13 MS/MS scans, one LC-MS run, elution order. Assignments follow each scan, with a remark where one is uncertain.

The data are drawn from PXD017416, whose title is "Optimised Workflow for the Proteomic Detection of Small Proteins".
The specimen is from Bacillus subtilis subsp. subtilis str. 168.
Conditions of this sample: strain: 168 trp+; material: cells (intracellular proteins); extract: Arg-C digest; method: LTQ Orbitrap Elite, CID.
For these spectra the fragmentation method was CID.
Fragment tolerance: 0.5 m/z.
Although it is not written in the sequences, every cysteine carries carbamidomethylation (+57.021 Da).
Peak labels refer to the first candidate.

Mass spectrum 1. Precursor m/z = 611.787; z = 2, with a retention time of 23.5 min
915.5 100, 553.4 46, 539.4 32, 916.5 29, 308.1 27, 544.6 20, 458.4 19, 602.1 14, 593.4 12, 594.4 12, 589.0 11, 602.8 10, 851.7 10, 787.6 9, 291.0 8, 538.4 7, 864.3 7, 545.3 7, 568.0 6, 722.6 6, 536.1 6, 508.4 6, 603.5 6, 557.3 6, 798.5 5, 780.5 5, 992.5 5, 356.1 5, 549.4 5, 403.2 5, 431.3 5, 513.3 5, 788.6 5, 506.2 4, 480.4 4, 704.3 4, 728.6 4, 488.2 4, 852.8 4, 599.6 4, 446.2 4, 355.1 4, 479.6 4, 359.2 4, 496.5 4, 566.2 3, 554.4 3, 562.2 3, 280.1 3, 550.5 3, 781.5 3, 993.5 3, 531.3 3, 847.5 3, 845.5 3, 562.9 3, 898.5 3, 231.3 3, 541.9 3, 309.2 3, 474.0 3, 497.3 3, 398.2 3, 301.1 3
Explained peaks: y2 (231.3), y3 (359.2), y6 (704.3), y8 (915.5), y8²⁺ (458.4), b2 (308.1), b7 (864.3), b8 (992.5), b9²⁺ (553.4), y8-NH3 (898.5), a2 (280.1), y8 iso1 (916.5), b8 iso1 (993.5)
First choice: FCPNCGQKLV (almost certain, 99%)
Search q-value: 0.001; Protein: Uncharacterized protein YdjI (ydjI, O34789); Residues whose order the peaks leave open: F1-C2, P3-N4, C5-Q7

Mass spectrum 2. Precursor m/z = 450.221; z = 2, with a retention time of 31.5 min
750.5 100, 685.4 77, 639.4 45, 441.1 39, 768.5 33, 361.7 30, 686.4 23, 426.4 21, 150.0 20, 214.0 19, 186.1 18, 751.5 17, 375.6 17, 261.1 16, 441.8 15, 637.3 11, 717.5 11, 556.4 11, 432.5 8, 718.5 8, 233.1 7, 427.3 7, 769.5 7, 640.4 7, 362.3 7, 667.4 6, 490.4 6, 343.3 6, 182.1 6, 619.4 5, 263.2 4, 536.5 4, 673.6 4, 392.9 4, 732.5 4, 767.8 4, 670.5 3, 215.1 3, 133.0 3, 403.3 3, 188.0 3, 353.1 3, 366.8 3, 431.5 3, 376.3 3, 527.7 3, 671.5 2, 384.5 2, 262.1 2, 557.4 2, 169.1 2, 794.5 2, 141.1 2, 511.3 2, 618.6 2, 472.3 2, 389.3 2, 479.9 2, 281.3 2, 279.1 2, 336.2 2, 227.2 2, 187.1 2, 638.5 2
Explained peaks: y1 (150.0), y2 (263.2), y4 (511.3), y5 (639.4), y6 (768.5), b2 (261.1), b3 (389.3), b4 (490.4), b5 (637.3), b6 (750.5), b4-H2O (472.3), b6-H2O (732.5), a2 (233.1), parent-H2O²⁺ (441.1), b5 iso1 (638.5), y5 iso1 (640.4), b6 iso1 (751.5), y6 iso1 (769.5)
First choice: MEKTFIM (almost certain, 99%)
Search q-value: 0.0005; Protein: Nucleoside diphosphate kinase (ndk, P31103); Residues whose order the peaks leave open: none

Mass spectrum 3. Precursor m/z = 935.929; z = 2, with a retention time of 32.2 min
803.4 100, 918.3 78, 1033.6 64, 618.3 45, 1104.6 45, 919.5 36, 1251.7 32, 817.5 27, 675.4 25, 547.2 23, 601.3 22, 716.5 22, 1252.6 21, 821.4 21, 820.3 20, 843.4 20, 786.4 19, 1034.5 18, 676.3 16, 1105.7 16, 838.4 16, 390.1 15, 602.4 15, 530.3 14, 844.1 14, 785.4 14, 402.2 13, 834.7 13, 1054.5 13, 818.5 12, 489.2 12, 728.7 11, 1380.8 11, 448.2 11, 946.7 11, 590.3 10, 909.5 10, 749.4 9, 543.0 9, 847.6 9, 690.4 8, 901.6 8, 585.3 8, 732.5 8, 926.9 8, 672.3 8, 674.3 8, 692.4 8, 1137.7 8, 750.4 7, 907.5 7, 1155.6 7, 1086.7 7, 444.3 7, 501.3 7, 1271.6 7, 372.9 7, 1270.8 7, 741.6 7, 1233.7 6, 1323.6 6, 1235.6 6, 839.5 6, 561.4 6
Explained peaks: y3 (402.2), y4 (530.3), y5 (601.3), y6 (716.5), y7 (817.5), y9 (1033.6), y10 (1104.6), y11 (1251.7), y12 (1380.8), y13²⁺ (741.6), y15²⁺ (843.4), b4 (390.1), b8 (838.4), b10 (1054.5), b11 (1155.6), y11-H2O (1233.7), b7-H2O (749.4), b8-NH3 (821.4), b13-H2O (1323.6), parent-H2O²⁺ (926.9), y7 iso1 (818.5), b8 iso1 (839.5), y9 iso1 (1034.5), y10 iso1 (1105.7), y11 iso1 (1252.6)
First choice: GQFGTEFASETDAQQVR (almost certain, 99%)
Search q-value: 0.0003; Protein: Small, acid-soluble spore protein gamma-type (sspE, P07784); Residues whose order the peaks leave open: G1-Q2, F3-G4, S9-E10, Q15-R17

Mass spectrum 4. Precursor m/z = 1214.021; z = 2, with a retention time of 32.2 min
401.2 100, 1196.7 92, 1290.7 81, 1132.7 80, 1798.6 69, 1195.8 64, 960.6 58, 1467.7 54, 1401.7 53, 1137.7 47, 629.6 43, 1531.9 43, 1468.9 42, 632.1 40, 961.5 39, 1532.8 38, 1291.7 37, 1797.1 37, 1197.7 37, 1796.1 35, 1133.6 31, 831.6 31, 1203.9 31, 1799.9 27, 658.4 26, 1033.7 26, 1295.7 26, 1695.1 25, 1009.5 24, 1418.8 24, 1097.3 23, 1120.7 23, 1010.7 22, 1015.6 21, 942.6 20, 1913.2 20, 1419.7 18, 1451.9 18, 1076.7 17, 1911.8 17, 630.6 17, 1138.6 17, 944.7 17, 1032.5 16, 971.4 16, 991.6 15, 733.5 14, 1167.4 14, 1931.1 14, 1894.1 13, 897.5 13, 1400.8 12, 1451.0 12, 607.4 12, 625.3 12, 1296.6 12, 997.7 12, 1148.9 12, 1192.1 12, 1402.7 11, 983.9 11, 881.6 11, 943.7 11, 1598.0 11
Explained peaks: y3 (401.2), y5 (629.6), y7 (831.6), y8 (960.6), y10 (1132.7), y11 (1203.9), y12 (1290.7), y13 (1418.8), y14 (1531.9), y15 (1695.1), y16 (1796.1), b6 (632.1), b7 (733.5), b9 (1009.5), b10 (1137.7), b12 (1295.7), b14 (1467.7), b18 (1911.8), y8-H2O (942.6), y13-H2O (1400.8), b9-H2O (991.6), b10-NH3 (1120.7), b18-H2O or y17-NH3 (1894.1), y5 iso1 (630.6), y8-H2O iso1 (943.7), y8 iso1 (961.5), y10 iso1 (1133.6), b10 iso1 (1138.6), y12 iso1 (1291.7), b12 iso1 (1296.6), y13 iso1 (1419.7), b14 iso1 (1468.9), y14 iso1 (1532.8), y16 iso1 (1797.1)
First choice: KGDSQ(+0.98)DTYLQSAGDESDLDPER (more likely than not, 80%)

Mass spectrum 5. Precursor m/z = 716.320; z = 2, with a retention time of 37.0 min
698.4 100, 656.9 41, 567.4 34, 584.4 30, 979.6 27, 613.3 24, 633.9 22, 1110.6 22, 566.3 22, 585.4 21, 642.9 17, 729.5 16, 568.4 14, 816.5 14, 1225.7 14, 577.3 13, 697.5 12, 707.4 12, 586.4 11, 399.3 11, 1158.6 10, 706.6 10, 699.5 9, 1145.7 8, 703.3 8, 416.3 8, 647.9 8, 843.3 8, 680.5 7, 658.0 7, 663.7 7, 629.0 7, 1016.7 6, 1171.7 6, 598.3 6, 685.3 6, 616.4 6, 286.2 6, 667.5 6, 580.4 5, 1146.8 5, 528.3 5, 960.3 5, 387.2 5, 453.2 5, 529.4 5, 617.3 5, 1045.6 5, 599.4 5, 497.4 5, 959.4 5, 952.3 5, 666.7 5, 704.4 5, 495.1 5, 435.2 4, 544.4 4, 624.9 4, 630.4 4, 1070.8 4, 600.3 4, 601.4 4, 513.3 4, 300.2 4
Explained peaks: y4 (453.2), y5 (616.4), y6 (703.3), y9 (1045.6), y10 (1158.6), b3 (387.2), b5 (630.4), b6 (729.5), b7 (816.5), b8 (979.6), b9 (1110.6), b10 (1225.7), b11²⁺ (656.9), y4-H2O (435.2), y5-H2O (598.3), y6-H2O (685.3), b4-H2O (497.4), b5-NH3 (613.3), parent-H2O²⁺ (707.4), y6 iso1 (704.4)
First choice: ICLKDVSYMDST (highly likely, 90%)
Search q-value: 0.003; Protein: Anti-sigma-B factor antagonist (rsbV, P17903); Residues whose order the peaks leave open: I1-C2, K4-D5

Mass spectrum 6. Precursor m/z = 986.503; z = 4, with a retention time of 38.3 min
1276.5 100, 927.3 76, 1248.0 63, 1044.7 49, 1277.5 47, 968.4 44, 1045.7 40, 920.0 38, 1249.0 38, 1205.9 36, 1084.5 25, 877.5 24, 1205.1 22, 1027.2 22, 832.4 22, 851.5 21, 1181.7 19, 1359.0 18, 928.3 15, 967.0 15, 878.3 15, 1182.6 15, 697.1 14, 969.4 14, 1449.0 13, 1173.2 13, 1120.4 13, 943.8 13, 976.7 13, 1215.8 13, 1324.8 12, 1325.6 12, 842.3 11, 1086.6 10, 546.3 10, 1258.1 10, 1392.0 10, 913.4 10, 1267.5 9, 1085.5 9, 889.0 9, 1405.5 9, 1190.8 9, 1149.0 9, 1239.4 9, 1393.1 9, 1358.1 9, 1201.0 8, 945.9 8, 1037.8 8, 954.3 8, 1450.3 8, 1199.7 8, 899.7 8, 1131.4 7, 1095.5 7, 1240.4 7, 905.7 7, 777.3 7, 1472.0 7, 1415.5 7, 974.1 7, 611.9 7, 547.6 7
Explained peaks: y10 (1044.7), y11 (1181.7), y16²⁺ (842.3), y17²⁺ (877.5), y18²⁺ (927.3), y19²⁺ (976.7), y20²⁺ (1027.2), y21²⁺ (1084.5), y22²⁺ (1149.0), y23²⁺ (1199.7), y24²⁺ (1248.0), y25²⁺ (1276.5), y26²⁺ (1358.1), y27²⁺ (1415.5), b12 (1392.0), b13 (1449.0), b21²⁺ (1131.4), b25²⁺ (1325.6), b27²⁺ (1450.3), y10 iso1 (1045.7), y11 iso1 (1182.6), b12 iso1 (1393.1)
First choice: AVKKPYTLVNNYGPTEN(+0.98)TVVATSAEIHPEEGSLSIGR (more likely than not, 80%) / AVKKPYTLVN(+0.98)NYGPTENTVVATSAEIHPEEGSLSIGR (less likely, 5%)
Localization is not certain.

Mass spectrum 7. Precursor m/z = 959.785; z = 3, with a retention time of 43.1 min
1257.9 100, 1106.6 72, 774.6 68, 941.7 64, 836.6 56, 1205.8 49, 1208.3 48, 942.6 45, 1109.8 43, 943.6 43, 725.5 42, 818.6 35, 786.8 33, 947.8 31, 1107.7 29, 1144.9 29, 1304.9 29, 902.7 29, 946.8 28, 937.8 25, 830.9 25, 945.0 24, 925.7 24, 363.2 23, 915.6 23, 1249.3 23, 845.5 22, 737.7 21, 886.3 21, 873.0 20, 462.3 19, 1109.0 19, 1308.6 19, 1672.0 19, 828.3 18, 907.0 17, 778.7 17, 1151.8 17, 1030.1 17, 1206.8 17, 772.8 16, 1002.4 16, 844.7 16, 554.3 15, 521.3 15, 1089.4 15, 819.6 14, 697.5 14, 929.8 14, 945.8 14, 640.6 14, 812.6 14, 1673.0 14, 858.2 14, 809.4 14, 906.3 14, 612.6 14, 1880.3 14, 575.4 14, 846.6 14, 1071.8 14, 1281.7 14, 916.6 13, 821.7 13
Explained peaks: y3 (363.2), y4 (462.3), y5 (575.4), y7 (818.6), y8 (946.8), y9 (1106.6), y10 (1205.8), y11 (1304.9), y14²⁺ (830.9), y18³⁺ (697.5), y21²⁺ (1144.9), y23³⁺ (844.7), b14²⁺ (737.7), b15²⁺ (786.8), b16 (1672.0), b16²⁺ (836.6), b19²⁺ (1030.1), b21²⁺ (1151.8), b22²⁺ (1208.3), b23²⁺ (1257.9), b24²⁺ (1308.6), y19-H2O²⁺ (1071.8), b17²⁺ or b9-NH3 (886.3), y7 iso1 (819.6), y9 iso1 (1107.7), y10 iso1 (1206.8), b16 iso1 (1673.0)
First choice: VDMENAGADVVDKEVVVCQDQLVTSR picked at isotope +1 (more likely than not, 65%) / VDMEN(+0.98)AGADVVDKEVVVCQDQLVTSR (less likely, 15%)
The extra dalton could be deamidation or an isotope peak.

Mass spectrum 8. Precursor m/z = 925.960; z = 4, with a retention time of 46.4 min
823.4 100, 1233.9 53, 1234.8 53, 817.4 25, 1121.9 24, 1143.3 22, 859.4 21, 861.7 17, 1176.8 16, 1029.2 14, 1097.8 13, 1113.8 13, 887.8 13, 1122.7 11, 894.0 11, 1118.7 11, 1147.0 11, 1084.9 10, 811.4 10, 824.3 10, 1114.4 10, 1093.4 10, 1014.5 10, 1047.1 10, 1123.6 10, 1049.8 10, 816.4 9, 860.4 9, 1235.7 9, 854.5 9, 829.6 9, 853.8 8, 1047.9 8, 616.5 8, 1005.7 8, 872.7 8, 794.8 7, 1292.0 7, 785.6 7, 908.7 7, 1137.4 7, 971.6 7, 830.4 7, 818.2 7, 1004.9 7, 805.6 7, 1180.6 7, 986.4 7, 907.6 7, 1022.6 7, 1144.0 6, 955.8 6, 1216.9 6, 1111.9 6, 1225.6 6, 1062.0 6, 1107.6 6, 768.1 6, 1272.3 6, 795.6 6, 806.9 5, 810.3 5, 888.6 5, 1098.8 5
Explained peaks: y5 (616.5), y7 (859.4), y8 (1022.6), y17²⁺ (1014.5), y22³⁺ (823.4), b10 (1118.7), y7 iso1 (860.4)
First choice: VYVSLKESVLDPQGSAVQ(+0.98)HALHSMTYNEVQDVR (more likely than not, 75%) / VYVSLKESVLDPQ(+0.98)GSAVQHALHSMTYNEVQDVR (less likely, 10%)
Localization is not certain.
Protein: Phosphoribosylformylglycinamidine synthase subunit PurS (purS, P12049)

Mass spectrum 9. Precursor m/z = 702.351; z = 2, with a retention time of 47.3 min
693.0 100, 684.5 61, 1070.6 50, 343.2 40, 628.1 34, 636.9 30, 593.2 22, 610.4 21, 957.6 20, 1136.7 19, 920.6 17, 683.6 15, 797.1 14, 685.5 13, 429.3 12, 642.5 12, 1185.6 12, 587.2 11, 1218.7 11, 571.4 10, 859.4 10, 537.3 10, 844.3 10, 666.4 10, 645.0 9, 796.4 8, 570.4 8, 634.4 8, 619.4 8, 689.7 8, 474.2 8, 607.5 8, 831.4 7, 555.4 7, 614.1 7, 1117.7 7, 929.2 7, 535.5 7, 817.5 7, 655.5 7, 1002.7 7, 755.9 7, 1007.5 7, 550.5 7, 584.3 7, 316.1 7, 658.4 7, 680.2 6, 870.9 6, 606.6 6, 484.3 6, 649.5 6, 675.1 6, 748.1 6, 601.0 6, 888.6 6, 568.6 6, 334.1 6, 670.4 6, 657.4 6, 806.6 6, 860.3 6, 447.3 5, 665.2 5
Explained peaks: y3 (334.1), y4 (447.3), y7 (817.5), y8 (888.6), y9 (1002.7), y10 (1117.7), y11 (1218.7), b6 (587.2), b8 (844.3), b9 (957.6), b10 (1070.6), b11 (1185.6), b12²⁺ (636.9), y3-H2O (316.1), y4-H2O (429.3), parent-H2O²⁺ (693.0)
First choice: NATDNAKELIDSL (almost certain, 99%)
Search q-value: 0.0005; Protein: ATP synthase gamma chain (atpG, P37810); Residues whose order the peaks leave open: N1-A2, K7-E8

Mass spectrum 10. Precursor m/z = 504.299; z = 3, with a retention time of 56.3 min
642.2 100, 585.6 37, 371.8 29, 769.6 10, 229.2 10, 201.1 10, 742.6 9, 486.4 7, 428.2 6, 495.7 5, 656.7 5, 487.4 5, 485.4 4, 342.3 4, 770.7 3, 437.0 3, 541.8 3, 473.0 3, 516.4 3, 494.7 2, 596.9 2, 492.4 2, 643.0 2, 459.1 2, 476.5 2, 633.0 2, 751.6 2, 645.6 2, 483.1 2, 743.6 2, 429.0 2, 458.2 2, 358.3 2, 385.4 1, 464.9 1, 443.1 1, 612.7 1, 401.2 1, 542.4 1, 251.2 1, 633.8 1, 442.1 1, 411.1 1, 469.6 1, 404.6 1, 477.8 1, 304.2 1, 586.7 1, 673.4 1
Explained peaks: y4 (516.4), y5 (645.6), y6 (742.6), y6²⁺ (371.8), y10²⁺ (585.6), y11²⁺ (642.2), b2 (229.2), b3 (342.3), b6 (656.7), b7 (769.6), y11-H2O²⁺ (633.0), b7-H2O (751.6), y3²⁺ or a2 (201.1), y6 iso1 (743.6), b7 iso1 (770.7)
First choice: DLLSKVLPEDLLR (almost certain, 99%)
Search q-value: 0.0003; Protein: ATP-dependent Clp protease ATP-binding subunit ClpX (clpX, P50866); Residues whose order the peaks leave open: D1-L2, S4-V6, D10-R13

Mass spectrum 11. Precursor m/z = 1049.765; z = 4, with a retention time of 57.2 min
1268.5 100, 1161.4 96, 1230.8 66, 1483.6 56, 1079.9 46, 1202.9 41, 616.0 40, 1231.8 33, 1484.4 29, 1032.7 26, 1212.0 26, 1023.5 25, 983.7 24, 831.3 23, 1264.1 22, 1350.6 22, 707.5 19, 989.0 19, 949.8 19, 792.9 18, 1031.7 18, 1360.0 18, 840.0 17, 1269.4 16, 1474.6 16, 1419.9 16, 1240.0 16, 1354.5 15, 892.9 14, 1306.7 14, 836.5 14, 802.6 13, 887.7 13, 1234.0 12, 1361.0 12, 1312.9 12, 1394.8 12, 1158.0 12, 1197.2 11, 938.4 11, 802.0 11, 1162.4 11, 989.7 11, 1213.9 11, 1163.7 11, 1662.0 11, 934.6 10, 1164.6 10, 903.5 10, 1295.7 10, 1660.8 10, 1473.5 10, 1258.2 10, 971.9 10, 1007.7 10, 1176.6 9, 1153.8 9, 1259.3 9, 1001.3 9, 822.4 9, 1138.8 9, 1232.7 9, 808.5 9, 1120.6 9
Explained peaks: y6 (707.5), y7 (836.5), y8 (949.8), y11 (1230.8), y11²⁺ (616.0), y12 (1360.0), y15 (1660.8), y15²⁺ (831.3), y16²⁺ (887.7), y17²⁺ (938.4), y23²⁺ (1306.7), y26²⁺ (1473.5), b9 (1007.7), b18²⁺ (1023.5), b19²⁺ (1079.9), b22²⁺ (1268.5), b26²⁺ (1483.6), b34³⁺ (1264.1), b9-H2O or b26³⁺ (989.7), y11 iso1 (1231.8), y12 iso1 (1361.0), y15 iso1 (1662.0)
First choice: KGLEPVEPR(+0.98)EDYGIAENFLYTLN(+0.98)GEEPSPIEVEAFNK (less likely, 35%) / KGLEPVEPREDYGIAEN(+0.98)FLYTLN(+0.98)GEEPSPIEVEAFNK (less likely, 5%)
Localization is not certain.

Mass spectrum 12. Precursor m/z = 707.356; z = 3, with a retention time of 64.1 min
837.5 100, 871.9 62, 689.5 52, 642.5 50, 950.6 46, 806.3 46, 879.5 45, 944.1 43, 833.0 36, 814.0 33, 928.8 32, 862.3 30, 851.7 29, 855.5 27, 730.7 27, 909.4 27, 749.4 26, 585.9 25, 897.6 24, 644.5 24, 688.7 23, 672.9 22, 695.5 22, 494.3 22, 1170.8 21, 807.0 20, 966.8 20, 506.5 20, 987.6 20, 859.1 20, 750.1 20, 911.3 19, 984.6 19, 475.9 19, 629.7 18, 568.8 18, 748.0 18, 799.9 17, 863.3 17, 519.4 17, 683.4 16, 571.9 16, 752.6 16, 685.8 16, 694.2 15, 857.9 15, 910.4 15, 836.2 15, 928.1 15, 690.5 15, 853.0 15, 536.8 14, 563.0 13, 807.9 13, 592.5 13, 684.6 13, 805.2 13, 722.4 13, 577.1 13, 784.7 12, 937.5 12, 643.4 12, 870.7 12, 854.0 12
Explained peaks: y4 (494.3), y6 (722.4), y7 (837.5), y8 (950.6), y8²⁺ (475.9), y9²⁺ (568.8), y14²⁺ (833.0), y16²⁺ (911.3), b9 (897.6), b10 (984.6), b11²⁺ (585.9), b12²⁺ (642.5), b15²⁺ (814.0), b16²⁺ (879.5), b17²⁺ (944.1), b18²⁺ (987.6)
First choice: GLEGVKAELSWLDDLMESK (almost certain, 99%)
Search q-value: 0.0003; Protein: Uncharacterized protein YlbA (ylbA, O34743); Residues whose order the peaks leave open: G1-E3, G4-V5, K6-L9, D14-L15

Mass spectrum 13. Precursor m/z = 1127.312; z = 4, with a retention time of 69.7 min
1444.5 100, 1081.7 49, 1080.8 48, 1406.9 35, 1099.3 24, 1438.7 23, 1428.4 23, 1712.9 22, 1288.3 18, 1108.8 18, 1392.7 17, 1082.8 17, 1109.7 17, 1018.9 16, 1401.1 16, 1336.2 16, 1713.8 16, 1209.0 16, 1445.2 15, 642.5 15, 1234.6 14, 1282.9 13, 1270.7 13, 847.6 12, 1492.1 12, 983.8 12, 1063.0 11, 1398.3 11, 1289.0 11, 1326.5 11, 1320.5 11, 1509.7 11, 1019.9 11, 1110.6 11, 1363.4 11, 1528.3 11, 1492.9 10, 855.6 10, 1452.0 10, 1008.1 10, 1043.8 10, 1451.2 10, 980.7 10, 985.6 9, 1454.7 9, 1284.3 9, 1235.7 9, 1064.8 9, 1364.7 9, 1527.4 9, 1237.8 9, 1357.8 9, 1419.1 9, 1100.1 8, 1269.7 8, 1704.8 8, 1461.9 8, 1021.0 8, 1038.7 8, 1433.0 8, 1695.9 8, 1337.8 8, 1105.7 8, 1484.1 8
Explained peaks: y5 (642.5), y7 (855.6), y8 (983.8), y9 (1080.8), y10 (1209.0), y11 (1337.8), y12 (1452.0), y23²⁺ (1269.7), y24²⁺ (1326.5), b27²⁺ (1492.9), b28²⁺ (1528.3), b27-H2O²⁺ (1484.1)
First choice: DVDMAKEM(+15.99)SDFTKNNILSQASQAMLAQANQ(+0.98)QPQNVLQLLR (less likely, 20%) / DVDMAKEM(+15.99)SDFTKNNILSQASQAMLAQANQQPQNVLQLLR picked at isotope +1 (less likely, 15%) / DVDM(+15.99)AKEMSDFTKNNILSQASQAMLAQANQ(+0.98)QPQNVLQLLR (less likely, 15%) / DVDMAKEM(+15.99)SDFTKNNILSQASQAMLAQAN(+0.98)QQPQNVLQLLR (less likely, 10%)